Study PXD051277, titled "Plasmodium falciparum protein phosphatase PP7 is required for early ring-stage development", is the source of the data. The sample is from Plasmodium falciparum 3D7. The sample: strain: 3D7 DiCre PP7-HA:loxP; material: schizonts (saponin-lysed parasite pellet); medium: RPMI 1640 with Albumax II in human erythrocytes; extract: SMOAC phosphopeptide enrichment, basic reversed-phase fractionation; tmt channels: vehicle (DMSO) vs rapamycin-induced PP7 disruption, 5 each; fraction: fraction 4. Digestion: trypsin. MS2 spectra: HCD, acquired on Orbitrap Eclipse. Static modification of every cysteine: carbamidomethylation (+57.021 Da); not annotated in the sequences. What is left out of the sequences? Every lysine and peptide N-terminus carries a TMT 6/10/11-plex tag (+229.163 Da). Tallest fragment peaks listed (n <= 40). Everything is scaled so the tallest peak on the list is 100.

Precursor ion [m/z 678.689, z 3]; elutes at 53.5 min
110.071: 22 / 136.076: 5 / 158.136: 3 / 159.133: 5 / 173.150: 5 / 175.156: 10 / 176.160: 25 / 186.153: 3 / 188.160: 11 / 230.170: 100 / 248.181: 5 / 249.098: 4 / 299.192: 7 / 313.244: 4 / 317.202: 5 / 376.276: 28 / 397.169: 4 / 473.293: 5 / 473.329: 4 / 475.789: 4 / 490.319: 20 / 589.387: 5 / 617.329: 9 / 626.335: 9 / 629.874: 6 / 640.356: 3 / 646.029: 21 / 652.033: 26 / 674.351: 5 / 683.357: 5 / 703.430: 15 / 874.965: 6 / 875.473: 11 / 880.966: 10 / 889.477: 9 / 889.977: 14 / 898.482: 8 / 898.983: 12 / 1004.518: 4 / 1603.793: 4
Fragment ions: 376.276 y1; 490.319 y2; 589.387 y3; 703.430 y4; 875.473 y6; 1004.518 y7; 397.169 b1; 473.293 y2-NH3; 617.329 b7-H3PO4++; 674.351 b8-H3PO4++; 646.029 precursor-H3PO4+++; 230.170 cleaved tag
Best hit: S[Phospho]FKEEGDNVNK
Probability correct: 99%
Modifications: phosphorylation on S1 | Formula: C77[13C]12H144N18[15N]3O30P | Calculated mass: 2033.0439 Da | Intensity explained: 49% | Bond coverage: 7 of 10 | Protein's organism: Plasmodium falciparum | Neutral mass: 2033.045 Da